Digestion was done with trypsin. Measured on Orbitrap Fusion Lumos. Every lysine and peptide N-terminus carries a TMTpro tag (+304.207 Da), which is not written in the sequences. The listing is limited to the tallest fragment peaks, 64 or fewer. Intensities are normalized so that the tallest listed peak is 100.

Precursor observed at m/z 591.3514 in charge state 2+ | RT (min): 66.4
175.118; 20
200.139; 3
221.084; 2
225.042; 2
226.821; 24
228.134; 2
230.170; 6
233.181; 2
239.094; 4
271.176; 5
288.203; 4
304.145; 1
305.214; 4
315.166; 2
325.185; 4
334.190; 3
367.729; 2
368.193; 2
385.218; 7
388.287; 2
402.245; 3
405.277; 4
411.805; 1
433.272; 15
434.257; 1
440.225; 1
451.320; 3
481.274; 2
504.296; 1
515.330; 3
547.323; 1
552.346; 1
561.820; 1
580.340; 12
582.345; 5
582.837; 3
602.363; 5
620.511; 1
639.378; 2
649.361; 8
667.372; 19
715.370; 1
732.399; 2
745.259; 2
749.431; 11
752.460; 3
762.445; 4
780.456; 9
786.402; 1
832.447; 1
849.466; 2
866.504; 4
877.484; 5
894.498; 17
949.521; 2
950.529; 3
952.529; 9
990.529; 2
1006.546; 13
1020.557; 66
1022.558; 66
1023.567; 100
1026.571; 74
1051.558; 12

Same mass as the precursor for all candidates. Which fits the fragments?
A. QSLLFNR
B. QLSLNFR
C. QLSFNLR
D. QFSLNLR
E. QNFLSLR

QFSLNLR, option D. Compare the matched b and y ions: 3 for A, 3 for B, 7 for C, 11 for D and 6 for E.

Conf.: firm, 99%
Fragment annotation: 175.12: y1 | 667.37: b3 | 894.50: b5 | 433.27: b1 | 580.34: b2 | 749.43: y6 | 780.46: b4 | 649.36: b3-H2O | 385.22: y3-NH3 | 271.18: y2-NH3 | 582.35: prec-H2O²⁺ | 602.36: y5 | 305.21: tag ion | 866.50: a5 | 288.20: y2 | 762.45: b4-H2O | 405.28: a1 | 582.84: prec-NH3²⁺ | 515.33: y4 | 402.25: y3 | 752.46: a4 | 639.38: a3 | 732.40: y6-NH3 | 315.17: int SLN | 552.35: a2